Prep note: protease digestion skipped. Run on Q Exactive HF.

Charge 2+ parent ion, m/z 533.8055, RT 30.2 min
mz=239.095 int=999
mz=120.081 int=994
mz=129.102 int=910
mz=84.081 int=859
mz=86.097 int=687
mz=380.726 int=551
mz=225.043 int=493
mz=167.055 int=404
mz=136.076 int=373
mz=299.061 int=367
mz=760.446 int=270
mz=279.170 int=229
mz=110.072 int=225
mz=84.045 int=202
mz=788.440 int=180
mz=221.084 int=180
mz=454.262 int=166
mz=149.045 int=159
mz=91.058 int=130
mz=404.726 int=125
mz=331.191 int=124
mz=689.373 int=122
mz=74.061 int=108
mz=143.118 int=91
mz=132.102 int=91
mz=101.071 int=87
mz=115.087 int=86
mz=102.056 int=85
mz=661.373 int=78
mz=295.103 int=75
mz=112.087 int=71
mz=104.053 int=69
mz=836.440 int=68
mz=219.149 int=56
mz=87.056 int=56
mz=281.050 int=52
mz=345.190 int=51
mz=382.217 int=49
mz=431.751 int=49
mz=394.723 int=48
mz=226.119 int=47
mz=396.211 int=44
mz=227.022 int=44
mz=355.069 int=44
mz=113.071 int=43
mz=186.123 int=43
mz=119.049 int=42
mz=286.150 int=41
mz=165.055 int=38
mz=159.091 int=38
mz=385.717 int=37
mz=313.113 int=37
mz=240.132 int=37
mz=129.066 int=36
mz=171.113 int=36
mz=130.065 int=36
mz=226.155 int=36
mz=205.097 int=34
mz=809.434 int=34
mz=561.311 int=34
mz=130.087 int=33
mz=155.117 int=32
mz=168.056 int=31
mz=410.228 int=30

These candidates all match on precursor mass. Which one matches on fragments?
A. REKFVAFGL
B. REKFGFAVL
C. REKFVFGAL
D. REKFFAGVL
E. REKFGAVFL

Answer E: REKFGAVFL.

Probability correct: 0.98
Peak annotations:
mz,ion
84.045,Imm-E-18
84.081,Imm-K-17
86.097,Imm-L/I
102.056,Imm-E
112.087,Imm-R-17
120.081,Imm-F
132.102,y1
279.170,y2
286.150,b2
345.190,b6(2+)
385.717,b7-18(2+)
394.723,b7(2+)
561.311,b4
661.373,a6
689.373,b6
760.446,a7
788.440,b7